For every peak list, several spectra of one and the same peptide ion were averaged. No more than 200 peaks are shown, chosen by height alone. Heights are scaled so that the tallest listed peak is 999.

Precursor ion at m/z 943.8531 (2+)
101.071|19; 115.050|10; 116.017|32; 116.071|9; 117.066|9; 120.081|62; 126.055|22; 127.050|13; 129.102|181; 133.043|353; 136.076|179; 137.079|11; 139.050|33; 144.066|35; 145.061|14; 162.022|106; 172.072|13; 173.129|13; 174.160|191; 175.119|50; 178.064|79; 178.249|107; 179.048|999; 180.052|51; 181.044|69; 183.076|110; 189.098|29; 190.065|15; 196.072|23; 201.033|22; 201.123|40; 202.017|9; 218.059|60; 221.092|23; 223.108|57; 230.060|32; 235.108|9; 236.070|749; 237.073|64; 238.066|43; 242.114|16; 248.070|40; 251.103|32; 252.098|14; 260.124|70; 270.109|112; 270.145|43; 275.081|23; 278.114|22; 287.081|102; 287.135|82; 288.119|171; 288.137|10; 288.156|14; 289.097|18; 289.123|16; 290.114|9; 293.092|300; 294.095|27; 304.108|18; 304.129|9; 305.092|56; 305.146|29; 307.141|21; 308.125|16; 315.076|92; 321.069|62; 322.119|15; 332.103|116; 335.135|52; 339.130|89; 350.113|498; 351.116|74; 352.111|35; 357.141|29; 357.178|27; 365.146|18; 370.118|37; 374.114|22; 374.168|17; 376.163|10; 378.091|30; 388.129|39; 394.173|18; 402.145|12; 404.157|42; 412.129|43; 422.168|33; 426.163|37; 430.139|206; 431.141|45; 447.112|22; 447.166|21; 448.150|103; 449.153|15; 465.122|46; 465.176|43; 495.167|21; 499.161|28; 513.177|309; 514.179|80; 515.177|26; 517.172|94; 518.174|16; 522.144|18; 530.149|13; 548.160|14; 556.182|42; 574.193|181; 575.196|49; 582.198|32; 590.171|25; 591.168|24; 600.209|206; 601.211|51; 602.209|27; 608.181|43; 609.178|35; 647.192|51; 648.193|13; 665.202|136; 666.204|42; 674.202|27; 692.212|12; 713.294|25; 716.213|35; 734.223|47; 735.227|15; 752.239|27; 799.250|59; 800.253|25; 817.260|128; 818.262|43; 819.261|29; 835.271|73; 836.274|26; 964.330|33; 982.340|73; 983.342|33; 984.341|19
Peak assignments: 179.048 (y1); 236.070 (y2); 293.092 (y3); 350.113 (y4); 513.177 (y5); 600.209 (y6); 713.294 (y7); 144.066 (b1); 288.119 (b3); 448.150 (b4); 608.181 (b5); 665.202 (b6); 752.239 (b7); 218.059 (y2-H2O); 275.081 (y3-H2O); 332.103 (y4-H2O); 582.198 (y6-H2O); 183.076 (b2-H2O); 270.109 (b3-H2O); 430.139 (b4-H2O); 590.171 (b5-H2O); 647.192 (b6-H2O); 734.223 (b7-H2O); 835.271 (b8-H2O); 982.340 (b9-H2O); 116.071 (a1); 260.124 (a3); 115.050 (internal-GG); 117.066 (internal-GS-CO); 127.050 (internal-GS-H2O); 145.061 (internal-GS); 172.072 (internal-GGG); 173.129 (internal-SL-CO); 201.123 (internal-SL); 221.092 (internal-YG); 223.108 (internal-SY-CO); 230.060 (internal-SC[Carbamidomethyl]-H2O); 235.108 (internal-FS); 248.070 (internal-SC[Carbamidomethyl]); 251.103 (internal-SY); 270.145 (internal-SSL-H2O); 278.114 (internal-YGG); 287.081 (internal-GSC[Carbamidomethyl]-H2O); 288.156 (internal-SSL); 290.114 (internal-SYG-H2O); 305.092 (internal-GSC[Carbamidomethyl]); 308.125 (internal-SYG); 321.069 (internal-C[Carbamidomethyl]C[Carbamidomethyl]); 335.135 (internal-YGGG); 365.146 (internal-SYGG); 378.091 (internal-C[Carbamidomethyl]C[Carbamidomethyl]G); 465.122 (internal-GSC[Carbamidomethyl]C[Carbamidomethyl]); 120.081 (F immonium); 133.043 (C(cam) immonium); 136.076 (Y immonium); 137.079 (Y immonium+i); 180.052 (y1+i); 237.073 (y2+i); 294.095 (y3+i); 351.116 (y4+i); 431.141 (b4-H2O+i); 449.153 (b4+i); 514.179 (y5+i); 515.177 (y5+2i); 601.211 (y6+i); 602.209 (y6+2i); 609.178 (b5+i); 648.193 (b6-H2O+i); 666.204 (b6+i); 735.227 (b7-H2O+i); 836.274 (b8-H2O+i); 983.342 (b9-H2O+i); 984.341 (b9-H2O+2i)
Potential peptides:
* [Acetyl]-TGSC[Carbamidomethyl]C[Carbamidomethyl]GSTFSSLSYGGGC[Carbamidomethyl]	almost certain, 99%
Molecular formula: C74H111N21O31S3; Explained intensity: 70%

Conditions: In terms of species, the sample is from Homo sapiens. Spectra were acquired by HCD fragmentation.